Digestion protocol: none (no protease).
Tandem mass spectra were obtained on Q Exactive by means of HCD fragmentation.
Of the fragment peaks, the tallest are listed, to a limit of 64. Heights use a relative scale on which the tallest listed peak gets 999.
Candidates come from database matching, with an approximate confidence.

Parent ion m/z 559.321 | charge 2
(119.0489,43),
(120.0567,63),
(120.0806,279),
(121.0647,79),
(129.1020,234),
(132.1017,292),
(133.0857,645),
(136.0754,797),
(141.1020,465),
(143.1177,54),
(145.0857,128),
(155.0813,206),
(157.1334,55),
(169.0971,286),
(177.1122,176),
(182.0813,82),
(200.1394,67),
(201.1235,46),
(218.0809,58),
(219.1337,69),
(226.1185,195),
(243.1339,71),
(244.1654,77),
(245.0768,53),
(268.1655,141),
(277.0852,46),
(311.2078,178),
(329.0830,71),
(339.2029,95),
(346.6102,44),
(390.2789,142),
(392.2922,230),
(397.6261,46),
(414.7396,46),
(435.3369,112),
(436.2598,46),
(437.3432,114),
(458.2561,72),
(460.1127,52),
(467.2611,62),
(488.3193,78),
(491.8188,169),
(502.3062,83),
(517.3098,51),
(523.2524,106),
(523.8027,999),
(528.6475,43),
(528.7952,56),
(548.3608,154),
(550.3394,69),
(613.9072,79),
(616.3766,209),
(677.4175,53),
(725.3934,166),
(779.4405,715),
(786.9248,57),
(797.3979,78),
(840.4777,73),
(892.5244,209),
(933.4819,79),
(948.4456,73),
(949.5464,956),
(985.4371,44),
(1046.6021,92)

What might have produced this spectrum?
APGLYQRLSL
Estimated probability: 0.99

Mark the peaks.
132.1017 is y_1, 136.0754 is imm. Y, 141.1020 is a_2, 155.0813 is int PG, 169.0971 is b_2, 201.1235 is y_2-H2O, 219.1337 is y_2, 226.1185 is b_3, 268.1655 is int PGL, 311.2078 is a_4, 339.2029 is b_4, 488.3193 is y_4, 523.8027 is y_9++, 616.3766 is y_5, 779.4405 is y_6, 892.5244 is y_7, 949.5464 is y_8, 1046.6021 is y_9

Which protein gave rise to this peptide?
Methyltransferase-like protein 27 (METTL27, Q8N6F8), residues 108 to 117.

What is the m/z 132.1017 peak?
m/z 132.1017 corresponds to y_1, i.e. the last residue (L), charge 1+.

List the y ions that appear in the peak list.
y1, y2, y4, y5, y6, y7, y8 and y9.

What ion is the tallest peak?
m/z 523.8027 is identified as y_9++, representing the last 9 residues (PGLYQRLSL), charge 2+.